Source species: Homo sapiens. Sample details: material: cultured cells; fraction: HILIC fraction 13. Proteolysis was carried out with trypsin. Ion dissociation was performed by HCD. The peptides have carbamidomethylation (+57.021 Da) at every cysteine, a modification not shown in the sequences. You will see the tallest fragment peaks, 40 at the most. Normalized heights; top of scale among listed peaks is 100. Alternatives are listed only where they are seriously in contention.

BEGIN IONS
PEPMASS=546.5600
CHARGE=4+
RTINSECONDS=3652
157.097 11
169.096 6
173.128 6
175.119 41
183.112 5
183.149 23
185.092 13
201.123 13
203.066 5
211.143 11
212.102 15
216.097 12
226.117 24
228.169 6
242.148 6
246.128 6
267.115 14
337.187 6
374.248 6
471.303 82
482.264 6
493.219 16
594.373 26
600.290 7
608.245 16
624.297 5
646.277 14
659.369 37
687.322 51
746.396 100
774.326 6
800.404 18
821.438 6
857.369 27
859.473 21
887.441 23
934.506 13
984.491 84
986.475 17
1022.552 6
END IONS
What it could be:
1. KVKPQPPLSDAYLSGMPAKR, 90%
Molecular formula: C98H163N27O27S | Monoisotopic mass: 2182.1932 Da | Error: +8.1 ppm | Source protein: Large proline-rich protein BAG6 (BAG6, P46379) | Residues: 1031-1050 | Protein's organism: Homo sapiens | Precursor neutral mass: 2182.211 Da | Order not shown by the fragments: K1-V2, K3-A11, G15-M16, A18-K19
What each peak is: 175.119: y1, 211.143: b2-NH3, 228.169: b2, 374.248: y3, 471.303: y4, 659.369: y6, 746.396: y7, 859.473: y8, 1022.552: y9